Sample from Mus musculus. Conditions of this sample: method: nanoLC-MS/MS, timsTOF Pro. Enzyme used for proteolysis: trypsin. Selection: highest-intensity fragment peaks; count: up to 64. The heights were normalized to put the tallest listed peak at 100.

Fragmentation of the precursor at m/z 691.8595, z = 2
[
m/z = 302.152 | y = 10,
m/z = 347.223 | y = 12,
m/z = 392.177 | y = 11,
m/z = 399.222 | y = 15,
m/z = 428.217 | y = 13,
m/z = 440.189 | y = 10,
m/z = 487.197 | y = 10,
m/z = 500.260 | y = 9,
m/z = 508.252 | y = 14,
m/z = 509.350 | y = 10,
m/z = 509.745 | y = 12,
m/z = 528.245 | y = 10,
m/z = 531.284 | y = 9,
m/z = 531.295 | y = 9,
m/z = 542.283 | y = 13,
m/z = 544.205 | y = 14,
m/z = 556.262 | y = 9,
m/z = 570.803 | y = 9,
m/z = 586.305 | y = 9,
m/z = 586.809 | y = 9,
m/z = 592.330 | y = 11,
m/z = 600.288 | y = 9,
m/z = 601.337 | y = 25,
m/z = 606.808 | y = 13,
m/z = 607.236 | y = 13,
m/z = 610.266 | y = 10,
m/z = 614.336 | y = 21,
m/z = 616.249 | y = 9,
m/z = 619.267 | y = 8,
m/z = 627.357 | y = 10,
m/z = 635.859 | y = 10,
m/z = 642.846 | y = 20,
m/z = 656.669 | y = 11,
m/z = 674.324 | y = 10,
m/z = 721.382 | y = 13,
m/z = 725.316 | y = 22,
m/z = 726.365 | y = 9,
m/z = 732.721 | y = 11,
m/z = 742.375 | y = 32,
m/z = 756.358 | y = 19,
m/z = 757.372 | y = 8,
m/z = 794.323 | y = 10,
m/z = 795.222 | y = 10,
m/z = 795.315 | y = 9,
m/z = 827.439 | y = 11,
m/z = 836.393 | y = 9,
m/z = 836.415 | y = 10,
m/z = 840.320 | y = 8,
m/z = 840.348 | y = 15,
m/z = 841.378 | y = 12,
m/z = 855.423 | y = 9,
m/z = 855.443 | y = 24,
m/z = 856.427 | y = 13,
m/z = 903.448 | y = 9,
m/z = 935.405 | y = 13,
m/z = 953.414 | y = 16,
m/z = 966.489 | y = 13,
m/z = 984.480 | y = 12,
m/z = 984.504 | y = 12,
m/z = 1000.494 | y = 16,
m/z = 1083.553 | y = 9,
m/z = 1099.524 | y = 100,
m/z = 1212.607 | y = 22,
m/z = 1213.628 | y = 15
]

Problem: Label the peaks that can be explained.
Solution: 347.223 y3; 399.222 b3; 509.745 b8-H2O^2; 606.808 y10^2; 742.375 y6; 855.443 y7; 966.489 y8-H2O; 984.504 y8; 1099.524 y9; 1212.607 y10

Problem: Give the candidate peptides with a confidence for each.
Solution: (cam)-ILDEIEEHSIK (high, 90%)

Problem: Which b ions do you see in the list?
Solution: b3.

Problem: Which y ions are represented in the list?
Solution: y3, y6, y7, y8, y9 and y10.